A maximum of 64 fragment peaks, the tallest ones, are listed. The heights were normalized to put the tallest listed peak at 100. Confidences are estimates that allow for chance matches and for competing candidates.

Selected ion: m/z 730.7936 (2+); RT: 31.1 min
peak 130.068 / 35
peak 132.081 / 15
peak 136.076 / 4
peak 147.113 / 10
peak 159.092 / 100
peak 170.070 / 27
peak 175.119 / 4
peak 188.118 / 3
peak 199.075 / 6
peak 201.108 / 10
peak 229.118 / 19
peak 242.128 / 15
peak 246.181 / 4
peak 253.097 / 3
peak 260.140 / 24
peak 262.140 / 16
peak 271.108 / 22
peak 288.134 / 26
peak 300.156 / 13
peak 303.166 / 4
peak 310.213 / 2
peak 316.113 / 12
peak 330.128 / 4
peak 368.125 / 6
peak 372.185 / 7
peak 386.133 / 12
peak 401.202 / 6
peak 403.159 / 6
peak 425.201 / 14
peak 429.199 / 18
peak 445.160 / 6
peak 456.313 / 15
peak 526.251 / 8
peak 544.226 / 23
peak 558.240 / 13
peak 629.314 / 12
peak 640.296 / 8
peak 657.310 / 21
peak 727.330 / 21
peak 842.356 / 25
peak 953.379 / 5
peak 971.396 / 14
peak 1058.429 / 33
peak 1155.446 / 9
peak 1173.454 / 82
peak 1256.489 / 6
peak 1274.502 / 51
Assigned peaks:
147.113	y1
262.140	y2
425.201	y3
526.251	y4
640.296	y5
727.330	y6
842.356	y7
971.396	y8
1058.429	y9
1173.454	y10
1274.502	y11
288.134	b2
403.159	b3
953.379	y8-H2O
1155.446	y10-H2O
1256.489	y11-H2O
260.140	a2
136.076	Y immonium
159.092	W immonium
What it could be:
* WTDSEDSNTYDK [0.99]
Modifications: none; Theoretical neutral mass: 1459.5739 Da; Error: -0.9 ppm; Bonds covered: 11 of 11; Order not fixed by the main ion series: none

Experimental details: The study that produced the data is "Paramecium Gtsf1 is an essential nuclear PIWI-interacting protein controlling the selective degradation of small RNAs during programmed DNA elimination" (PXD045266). The biological source of the sample is Paramecium triaurelia. Peptides were generated by digestion with trypsin. Instrument: LTQ Orbitrap Elite.